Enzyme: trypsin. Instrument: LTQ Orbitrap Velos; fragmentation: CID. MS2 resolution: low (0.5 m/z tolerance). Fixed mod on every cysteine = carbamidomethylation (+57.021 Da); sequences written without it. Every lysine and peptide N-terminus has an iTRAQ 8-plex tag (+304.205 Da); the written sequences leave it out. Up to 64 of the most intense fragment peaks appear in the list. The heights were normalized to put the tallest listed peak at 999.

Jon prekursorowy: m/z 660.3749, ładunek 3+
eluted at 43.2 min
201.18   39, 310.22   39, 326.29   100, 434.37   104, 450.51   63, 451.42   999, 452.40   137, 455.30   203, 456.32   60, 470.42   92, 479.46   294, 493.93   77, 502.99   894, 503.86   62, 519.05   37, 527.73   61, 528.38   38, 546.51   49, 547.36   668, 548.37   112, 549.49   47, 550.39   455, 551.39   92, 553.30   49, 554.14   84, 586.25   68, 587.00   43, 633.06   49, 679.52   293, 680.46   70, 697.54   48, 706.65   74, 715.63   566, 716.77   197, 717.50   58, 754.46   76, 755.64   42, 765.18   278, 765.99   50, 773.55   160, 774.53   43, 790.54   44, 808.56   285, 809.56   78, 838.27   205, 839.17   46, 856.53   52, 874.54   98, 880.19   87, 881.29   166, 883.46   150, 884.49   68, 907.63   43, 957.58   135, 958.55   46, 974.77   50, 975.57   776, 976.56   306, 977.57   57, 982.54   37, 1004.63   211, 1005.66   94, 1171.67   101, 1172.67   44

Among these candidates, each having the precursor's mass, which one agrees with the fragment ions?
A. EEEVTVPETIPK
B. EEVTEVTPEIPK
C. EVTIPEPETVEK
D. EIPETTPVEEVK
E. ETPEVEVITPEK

Pick D, EIPETTPVEEVK.

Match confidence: 0.99
Identified fragments:
434.37 b1 or y1-NH3
451.42 y1
452.40 y1 13C
479.46 b6-H2O^2
493.93 y6-H2O^2
502.99 y6^2
547.36 b2
548.37 b2 13C
550.39 y2
551.39 y2 13C
553.30 y7^2
679.52 y3
680.46 y3 13C
715.63 b10^2
765.18 b11^2 or y11-NH3^2
773.55 b4 or y11^2
790.54 y4-H2O
808.56 y4
809.56 y4 13C
856.53 b5-H2O
874.54 b5
907.63 y5
957.58 b6-H2O
958.55 b6-H2O 13C
975.57 b6
976.56 b6 13C
1004.63 y6
1005.66 y6 13C
1171.67 b8
1172.67 b8 13C